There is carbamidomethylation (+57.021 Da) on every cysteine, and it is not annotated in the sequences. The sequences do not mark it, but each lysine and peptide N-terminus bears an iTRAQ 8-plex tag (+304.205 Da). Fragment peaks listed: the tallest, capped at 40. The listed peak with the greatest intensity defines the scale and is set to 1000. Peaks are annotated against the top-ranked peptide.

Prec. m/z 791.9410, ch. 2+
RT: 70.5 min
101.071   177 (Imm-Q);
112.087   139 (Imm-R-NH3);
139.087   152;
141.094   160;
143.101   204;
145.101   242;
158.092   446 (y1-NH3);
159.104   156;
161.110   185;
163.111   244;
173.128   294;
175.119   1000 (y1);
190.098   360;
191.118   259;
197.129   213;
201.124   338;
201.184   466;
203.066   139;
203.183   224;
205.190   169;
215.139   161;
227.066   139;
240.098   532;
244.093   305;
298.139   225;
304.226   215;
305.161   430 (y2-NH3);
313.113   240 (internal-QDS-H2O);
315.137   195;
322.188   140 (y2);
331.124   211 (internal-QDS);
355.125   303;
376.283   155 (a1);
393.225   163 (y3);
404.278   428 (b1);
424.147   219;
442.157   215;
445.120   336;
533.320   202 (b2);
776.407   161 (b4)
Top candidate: VEQDSLLTAFR
Certainty: secure
Modified residues: only the fixed ones
Elemental formula: C63[13C]7H115N18[15N]O22
Error: +0.3 ppm
Share of listed intensity explained: 37%
Source protein: Ataxin-10 (Atxn10, Q9ER24)
Observed mass: 1581.867 Da

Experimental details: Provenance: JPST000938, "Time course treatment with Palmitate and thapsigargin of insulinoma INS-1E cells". Species of origin: Rattus rattus. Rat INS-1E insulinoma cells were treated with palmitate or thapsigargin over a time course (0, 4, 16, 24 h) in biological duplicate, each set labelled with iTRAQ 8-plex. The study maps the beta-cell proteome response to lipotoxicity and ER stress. Enzyme used for proteolysis: trypsin. The instrument was LTQ Orbitrap Velos, and the fragmentation method was HCD.